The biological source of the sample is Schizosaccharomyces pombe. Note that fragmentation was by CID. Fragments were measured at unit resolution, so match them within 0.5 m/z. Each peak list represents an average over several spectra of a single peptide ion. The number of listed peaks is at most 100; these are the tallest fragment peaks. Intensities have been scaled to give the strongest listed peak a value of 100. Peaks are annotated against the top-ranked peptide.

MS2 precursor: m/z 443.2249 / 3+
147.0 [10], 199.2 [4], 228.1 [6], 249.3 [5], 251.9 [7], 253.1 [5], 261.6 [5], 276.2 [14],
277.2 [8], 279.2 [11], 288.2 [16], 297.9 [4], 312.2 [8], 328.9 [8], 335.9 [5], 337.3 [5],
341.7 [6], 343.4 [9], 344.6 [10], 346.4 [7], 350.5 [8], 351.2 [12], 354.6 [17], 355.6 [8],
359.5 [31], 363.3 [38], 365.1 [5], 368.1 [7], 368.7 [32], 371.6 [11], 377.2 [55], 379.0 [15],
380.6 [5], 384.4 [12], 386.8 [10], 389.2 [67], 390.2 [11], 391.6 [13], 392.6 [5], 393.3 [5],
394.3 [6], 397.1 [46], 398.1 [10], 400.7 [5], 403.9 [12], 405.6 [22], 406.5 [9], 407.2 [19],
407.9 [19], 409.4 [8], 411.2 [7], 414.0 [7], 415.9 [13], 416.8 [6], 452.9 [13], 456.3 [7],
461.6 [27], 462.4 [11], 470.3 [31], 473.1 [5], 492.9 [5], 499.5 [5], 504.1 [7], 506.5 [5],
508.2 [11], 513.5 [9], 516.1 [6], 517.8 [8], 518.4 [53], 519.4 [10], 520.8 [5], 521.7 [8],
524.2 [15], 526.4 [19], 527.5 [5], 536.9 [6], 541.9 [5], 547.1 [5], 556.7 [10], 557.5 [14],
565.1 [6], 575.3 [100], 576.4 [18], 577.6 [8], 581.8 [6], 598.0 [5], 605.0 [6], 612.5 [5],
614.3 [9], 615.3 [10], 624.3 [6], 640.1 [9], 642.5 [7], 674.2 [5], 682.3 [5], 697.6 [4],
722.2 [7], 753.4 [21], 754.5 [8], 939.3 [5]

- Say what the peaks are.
  575.3: y5, 389.2: y3, 377.2: b7++, 518.4: y4, 397.1: b4, 470.3: b9++, 405.6: b8++, 753.4: b7, 526.4: b5, 576.4: y5 M+1, 288.2: y5++, 276.2: y2, 390.2: y3 M+1, 344.6: y6++, 519.4: y4 M+1, 398.1: b4 M+1, 640.1: b6, 754.5: b7 M+1, 527.5: b5 M+1, 939.3: b9

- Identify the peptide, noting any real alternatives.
  ASHTENLGELTR
How sure: 99%